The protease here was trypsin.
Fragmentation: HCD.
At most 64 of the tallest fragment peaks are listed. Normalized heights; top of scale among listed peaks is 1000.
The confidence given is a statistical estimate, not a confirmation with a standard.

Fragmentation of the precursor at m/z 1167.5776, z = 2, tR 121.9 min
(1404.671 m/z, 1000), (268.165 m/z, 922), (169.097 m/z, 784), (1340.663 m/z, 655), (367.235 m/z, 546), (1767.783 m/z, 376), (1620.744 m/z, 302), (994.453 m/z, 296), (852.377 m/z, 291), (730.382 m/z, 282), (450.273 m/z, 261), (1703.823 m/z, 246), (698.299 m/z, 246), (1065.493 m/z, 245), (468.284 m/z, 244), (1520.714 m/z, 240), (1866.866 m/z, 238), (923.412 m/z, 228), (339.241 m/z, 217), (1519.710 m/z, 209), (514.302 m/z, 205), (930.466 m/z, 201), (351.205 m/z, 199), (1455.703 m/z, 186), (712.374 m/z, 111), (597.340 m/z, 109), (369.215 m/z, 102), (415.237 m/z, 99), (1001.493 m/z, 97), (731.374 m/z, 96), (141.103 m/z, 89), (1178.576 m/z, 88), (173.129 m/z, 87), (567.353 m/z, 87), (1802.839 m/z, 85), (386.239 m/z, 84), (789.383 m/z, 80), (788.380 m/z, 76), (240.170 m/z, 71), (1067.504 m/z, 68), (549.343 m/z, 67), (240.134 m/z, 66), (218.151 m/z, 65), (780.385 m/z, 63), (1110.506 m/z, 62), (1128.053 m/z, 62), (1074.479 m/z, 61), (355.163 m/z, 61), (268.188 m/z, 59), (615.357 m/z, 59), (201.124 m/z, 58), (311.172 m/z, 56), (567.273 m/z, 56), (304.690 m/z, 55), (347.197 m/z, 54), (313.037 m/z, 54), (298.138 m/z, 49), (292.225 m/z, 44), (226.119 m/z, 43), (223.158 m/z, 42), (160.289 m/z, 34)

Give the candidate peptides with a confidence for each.
TVPAVVFTDPEIAAAGM[Oxidation]TEAEAK
Reliability: almost certain, 99%

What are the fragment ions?
218.151 (y2), 347.197 (y3), 852.377 (y8), 923.412 (y9), 994.453 (y10), 1065.493 (y11), 1178.576 (y12), 1404.671 (y14), 1519.710 (y15), 1620.744 (y16), 1767.783 (y17), 1866.866 (y18), 201.124 (b2), 369.215 (b4), 468.284 (b5), 567.353 (b6), 788.380 (y8-CH4SO), 1001.493 (y11-CH4SO), 1455.703 (y15-CH4SO), 1703.823 (y17-CH4SO), 351.205 (b4-H2O), 450.273 (b5-H2O), 549.343 (b6-H2O), 173.129 (a2), 141.103 (int(PA-CO)), 169.097 (int(PA)), 268.165 (int(VPA)), 367.235 (int(VPAV)), 514.302 (int(PAVVF)), 1520.714 (y15 isotope)

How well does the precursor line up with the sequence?
The deviation from the calculated m/z of 1167.5803 is -2.3 ppm.